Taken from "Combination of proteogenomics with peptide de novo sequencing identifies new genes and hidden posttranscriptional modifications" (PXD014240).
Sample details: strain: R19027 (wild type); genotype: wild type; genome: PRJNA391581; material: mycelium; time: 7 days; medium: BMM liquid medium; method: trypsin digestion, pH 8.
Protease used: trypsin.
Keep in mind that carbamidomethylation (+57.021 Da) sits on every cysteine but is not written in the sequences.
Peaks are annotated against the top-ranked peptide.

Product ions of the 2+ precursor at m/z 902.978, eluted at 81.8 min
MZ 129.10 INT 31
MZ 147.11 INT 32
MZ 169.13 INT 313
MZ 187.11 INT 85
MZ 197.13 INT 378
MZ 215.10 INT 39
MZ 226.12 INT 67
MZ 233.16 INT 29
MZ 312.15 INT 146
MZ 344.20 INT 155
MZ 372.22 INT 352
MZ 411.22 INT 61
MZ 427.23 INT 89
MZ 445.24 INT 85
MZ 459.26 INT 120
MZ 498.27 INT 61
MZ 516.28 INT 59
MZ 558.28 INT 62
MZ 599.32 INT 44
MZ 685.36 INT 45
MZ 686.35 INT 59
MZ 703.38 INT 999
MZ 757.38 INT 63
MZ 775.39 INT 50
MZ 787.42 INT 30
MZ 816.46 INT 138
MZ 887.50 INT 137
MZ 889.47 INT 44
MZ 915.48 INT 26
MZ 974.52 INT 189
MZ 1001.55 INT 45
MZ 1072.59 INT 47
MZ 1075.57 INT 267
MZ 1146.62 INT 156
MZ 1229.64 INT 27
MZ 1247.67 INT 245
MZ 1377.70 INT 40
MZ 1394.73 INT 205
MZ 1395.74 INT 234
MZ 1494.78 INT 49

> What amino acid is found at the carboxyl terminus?
K, that is, lysine.

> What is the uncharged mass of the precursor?
1803.941 Da, which is the difference m/z − 1.00728 multiplied by 2.

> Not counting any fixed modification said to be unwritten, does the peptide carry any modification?
Modifications to report: none.

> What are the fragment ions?
mz,ion
147.11,y1
372.22,y3
459.26,y4
703.38,y6
816.46,y7
887.50,y8
974.52,y9
1075.57,y10
1146.62,y11
1247.67,y12
1394.73,y13
215.10,b2
312.15,b3
411.22,b4
558.28,b5
129.10,y1-H2O
685.36,y6-H2O
686.35,y6-NH3
1229.64,y12-H2O
1377.70,y13-NH3
787.42,y15-NH3 2+
187.11,a2
169.13,internal VP-CO
197.13,internal VP
226.12,internal PQ
344.20,internal PVF
445.24,internal PVFT
516.28,internal PVFTA
1395.74,y13 13C

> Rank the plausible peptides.
1) DVPVFTATSAIPFSPQK 0.99

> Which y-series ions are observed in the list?
y1, y3, y4, y6, y7, y8, y9, y10, y11, y12 and y13.

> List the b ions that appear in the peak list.
b2, b3, b4 and b5.